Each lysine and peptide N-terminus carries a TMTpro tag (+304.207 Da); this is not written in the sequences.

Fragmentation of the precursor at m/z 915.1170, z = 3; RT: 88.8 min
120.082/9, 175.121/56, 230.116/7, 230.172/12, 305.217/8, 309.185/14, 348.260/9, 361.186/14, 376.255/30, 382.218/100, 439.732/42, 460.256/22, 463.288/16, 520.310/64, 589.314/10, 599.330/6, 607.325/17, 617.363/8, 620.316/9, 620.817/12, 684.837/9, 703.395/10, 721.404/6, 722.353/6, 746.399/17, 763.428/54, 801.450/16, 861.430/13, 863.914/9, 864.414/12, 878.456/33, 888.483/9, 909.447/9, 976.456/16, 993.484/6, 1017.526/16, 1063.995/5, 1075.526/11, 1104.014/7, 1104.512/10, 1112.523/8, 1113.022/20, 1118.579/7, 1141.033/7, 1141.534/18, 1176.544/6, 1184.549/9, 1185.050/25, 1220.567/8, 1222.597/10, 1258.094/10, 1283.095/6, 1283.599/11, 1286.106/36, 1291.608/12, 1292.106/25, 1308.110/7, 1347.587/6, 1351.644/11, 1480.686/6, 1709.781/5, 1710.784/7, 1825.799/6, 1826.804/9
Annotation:
120.082 imm. F
175.121 y1
230.116 TQ internal
305.217 tag ion
348.260 a1
361.186 y3
376.255 b1
382.218 y6++
439.732 y7++
460.256 y4
463.288 b2
520.310 b3
599.330 y5-NH3
617.363 b4
620.316 y10++
620.817 y10++ iso1
684.837 y11++
746.399 y6-NH3
763.428 y6
801.450 b6
861.430 y7-NH3
863.914 y14++
864.414 y14++ iso1
878.456 y7
888.483 b7
909.447 precursor-NH3+++
976.456 y8-NH3
993.484 y8
1017.526 b8
1063.995 y18++
1075.526 y9-NH3
1104.014 y19-NH3++
1104.512 y19-NH3++ iso1
1112.523 y19++
1118.579 b9
1141.033 y20++
1141.534 y20++ iso1
1184.549 y21++
1185.050 y21++ iso1
1222.597 y10-NH3
1351.644 y11-NH3
1480.686 y12-NH3
1709.781 y14-NH3
1710.784 y14-NH3 iso1
Top candidate: ASGPPSSETQEEFVDDFRVGER - 99%
Mods: only the fixed ones
Monoisotopic mass: 2742.3058 Da
Precursor mass error: +8.5 ppm
Matched intensity: 77%
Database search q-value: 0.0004
Protein match: CAP-Gly domain-containing linker protein 1 (Clip1, Q922J3)
Residues: 42-63

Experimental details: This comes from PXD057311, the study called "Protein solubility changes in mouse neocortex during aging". This sample is of Mus musculus origin. The sample: run type: fraction series; material: neocortex; fraction: basic pH fraction 30. The proteins had been digested by trypsin. Precursors were fragmented using HCD; instrument: Orbitrap Exploris 480.